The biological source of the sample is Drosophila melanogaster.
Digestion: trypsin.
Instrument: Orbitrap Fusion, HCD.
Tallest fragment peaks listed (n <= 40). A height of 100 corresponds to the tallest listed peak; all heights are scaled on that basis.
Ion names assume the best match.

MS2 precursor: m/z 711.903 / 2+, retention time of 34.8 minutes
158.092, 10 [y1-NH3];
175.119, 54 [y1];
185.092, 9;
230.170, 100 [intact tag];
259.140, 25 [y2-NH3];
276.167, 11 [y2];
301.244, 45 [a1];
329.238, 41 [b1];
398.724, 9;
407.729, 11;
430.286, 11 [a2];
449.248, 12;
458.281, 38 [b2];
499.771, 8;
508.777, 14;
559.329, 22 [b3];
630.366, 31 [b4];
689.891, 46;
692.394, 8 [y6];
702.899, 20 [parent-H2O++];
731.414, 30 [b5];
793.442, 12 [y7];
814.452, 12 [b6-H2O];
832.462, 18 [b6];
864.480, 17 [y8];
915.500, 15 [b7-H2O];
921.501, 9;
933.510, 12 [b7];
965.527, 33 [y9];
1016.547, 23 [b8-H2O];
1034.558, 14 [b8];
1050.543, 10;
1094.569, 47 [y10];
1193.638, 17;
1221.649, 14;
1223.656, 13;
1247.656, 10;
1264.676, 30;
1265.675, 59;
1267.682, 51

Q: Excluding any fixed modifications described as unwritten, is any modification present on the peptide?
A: Yes, the peptide is modified: a TMT 6/10/11-plex tag on the N-terminus.

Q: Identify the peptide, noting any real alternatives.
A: (tmt)-VETATTTTITR (99%)

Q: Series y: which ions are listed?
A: y1, y2, y6, y7, y8, y9 and y10.

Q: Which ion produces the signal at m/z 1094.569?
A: Identity of m/z 1094.569: y10 - the last 10 residues (ETATTTTITR), charge 1+.

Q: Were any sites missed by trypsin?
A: None present.

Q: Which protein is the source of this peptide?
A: RH48101p (Dmel\CG17121, Q9VCR9), residues 2 to 12.